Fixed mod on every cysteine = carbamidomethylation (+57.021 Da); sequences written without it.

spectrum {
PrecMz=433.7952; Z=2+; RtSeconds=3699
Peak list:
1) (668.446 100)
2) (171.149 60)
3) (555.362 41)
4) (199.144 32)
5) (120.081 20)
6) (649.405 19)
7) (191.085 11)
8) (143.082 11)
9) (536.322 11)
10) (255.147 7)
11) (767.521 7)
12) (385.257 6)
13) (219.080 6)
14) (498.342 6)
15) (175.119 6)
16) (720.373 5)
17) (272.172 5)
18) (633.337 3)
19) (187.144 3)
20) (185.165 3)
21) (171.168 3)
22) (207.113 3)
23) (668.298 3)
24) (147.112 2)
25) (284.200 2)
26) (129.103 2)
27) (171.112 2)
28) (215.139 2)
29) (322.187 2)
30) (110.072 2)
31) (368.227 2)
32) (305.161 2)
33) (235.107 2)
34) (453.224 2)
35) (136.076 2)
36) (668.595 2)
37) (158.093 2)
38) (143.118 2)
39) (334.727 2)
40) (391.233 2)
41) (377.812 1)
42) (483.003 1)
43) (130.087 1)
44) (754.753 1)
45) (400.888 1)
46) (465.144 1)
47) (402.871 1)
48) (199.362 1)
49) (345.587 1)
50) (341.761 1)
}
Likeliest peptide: VVLGLLPR (confidence 0.99)
Modified residues: none; Monoisotopic mass: 865.5749 Da; Error: +1.1 ppm; Intensity explained: 67%; Bond coverage: 7 of 7; Protein match: Platelet-activating factor acetylhydrolase IB subunit alpha1 (Pafah1b3, Q61205); Neutral mass: 865.576 Da
Ion assignments: 143.118 is internal-LG-28, 158.093 is y1-17, 171.112 is internal-LG, 171.149 is a2, 175.119 is y1, 199.144 is b2, 255.147 is y2-17, 272.172 is y2, 284.200 is internal-LGL, 334.727 is y6^2+, 368.227 is y3-17, 385.257 is y3, 498.342 is y4, 555.362 is y5, 668.446 is y6, 767.521 is y7

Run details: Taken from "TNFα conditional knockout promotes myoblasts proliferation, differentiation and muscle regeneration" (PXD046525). The sample analysed here came from Mus musculus. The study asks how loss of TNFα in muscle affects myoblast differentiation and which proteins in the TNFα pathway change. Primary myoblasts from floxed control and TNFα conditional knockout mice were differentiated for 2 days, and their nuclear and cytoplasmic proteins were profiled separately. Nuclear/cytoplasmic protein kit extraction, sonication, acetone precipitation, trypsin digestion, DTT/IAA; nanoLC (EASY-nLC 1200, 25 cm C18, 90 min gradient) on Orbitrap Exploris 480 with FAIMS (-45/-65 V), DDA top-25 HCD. Experimental condition: material: primary myoblasts; genotype: floxed control (Tnf flox); time: 2 days differentiation; extract: cytoplasmic protein fraction. The enzyme used for digestion was trypsin. The peptide ions were fragmented by HCD; the mass spectrometer was Orbitrap Exploris 480.